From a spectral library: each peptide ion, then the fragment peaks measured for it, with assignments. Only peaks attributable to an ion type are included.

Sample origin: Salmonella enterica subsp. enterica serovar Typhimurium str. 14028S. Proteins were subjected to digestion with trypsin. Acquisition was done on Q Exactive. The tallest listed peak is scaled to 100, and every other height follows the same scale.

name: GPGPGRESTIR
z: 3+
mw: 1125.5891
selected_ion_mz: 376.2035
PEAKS
- 86.097 4 (imm. L/I)
- 127.087 13 (a2)
- 155.081 7 (b2)
- 175.119 4 (y1)
- 305.840 4 (y8+++)
- 370.529 1 (precursor-NH3+++)
- 409.731 4 (y7++)
- 915.502 27 (y8)
- 972.520 100 (y9)
- 1069.575 22 (y10)
END
Estimated probability: 0.99

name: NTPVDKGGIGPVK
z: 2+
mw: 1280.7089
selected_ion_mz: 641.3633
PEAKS
- 147.113 3 (y1)
- 188.103 7 (a2)
- 216.097 6 (b2)
- 244.130 1 (DK internal)
- 312.156 2 (PVD internal)
- 400.255 3 (y4)
- 584.339 3 (y12++)
- 627.381 5 (y7)
- 632.359 7 (precursor-H2O++)
- 755.477 5 (y8)
- 870.500 8 (y9)
- 1066.625 100 (y11)
- 1281.720 34 (precursor)
END
Estimated probability: 0.99